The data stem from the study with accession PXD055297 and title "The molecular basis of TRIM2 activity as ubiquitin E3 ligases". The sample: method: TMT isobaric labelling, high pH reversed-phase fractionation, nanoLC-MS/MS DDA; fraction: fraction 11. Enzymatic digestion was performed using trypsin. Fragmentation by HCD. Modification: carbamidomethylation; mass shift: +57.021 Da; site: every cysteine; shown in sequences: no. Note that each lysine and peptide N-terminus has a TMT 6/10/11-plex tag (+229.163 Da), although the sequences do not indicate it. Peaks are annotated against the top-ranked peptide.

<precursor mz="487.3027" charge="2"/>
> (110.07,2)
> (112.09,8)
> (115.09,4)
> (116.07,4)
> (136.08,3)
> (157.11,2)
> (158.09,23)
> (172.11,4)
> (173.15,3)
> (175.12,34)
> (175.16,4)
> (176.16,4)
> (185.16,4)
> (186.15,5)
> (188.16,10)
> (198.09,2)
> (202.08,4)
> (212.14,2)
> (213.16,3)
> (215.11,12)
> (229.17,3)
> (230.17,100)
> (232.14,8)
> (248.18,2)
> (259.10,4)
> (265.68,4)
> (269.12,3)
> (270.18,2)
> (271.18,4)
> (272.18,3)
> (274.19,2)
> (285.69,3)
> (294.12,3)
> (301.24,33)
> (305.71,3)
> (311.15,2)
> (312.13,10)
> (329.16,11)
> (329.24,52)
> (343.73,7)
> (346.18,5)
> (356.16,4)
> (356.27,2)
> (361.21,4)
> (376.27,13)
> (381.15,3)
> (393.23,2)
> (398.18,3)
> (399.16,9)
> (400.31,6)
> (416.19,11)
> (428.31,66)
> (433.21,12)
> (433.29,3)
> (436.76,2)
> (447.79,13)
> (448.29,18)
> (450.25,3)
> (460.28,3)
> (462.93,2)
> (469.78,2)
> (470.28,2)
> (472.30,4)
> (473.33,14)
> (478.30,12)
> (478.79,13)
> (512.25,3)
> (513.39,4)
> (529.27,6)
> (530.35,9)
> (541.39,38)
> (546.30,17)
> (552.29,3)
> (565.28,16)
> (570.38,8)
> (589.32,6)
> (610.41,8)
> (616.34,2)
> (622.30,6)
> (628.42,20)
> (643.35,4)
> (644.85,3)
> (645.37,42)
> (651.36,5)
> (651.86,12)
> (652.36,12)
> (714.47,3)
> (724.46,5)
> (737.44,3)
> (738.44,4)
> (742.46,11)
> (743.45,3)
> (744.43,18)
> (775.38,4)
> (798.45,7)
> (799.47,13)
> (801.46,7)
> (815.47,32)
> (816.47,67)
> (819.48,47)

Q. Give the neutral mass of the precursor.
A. Result 972.591 Da; calc: (m/z − 1.00728) × 2.

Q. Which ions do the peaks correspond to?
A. y1 = 175.12; y2 = 232.14; y3 = 346.18; y4 = 433.21; y5 = 546.30; y6 = 645.37; b1 = 329.24; b2 = 428.31; b3 = 541.39; b4 = 628.42; b5 = 742.46; y1-H2O = 157.11; y1-NH3 = 158.09; y2-NH3 = 215.11; y3-NH3 = 329.16; y4-NH3 = 416.19; y5-NH3 = 529.27; b4-H2O = 610.41; b5-H2O = 724.46; a1 = 301.24; a2 = 400.31; a3 = 513.39; a5 = 714.47; parent-H2O^2 = 478.30; parent-NH3^2 = 478.79; internal-VI-CO = 185.16; internal-SN = 202.08; internal-VI = 213.16; internal-SNG = 259.10; immonium R-NH3 = 112.09; tag ion = 230.17

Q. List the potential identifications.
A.
1. VVISNGR (99%)

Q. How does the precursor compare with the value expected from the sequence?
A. Theoretical m/z 487.3032; mass error -1.1 ppm.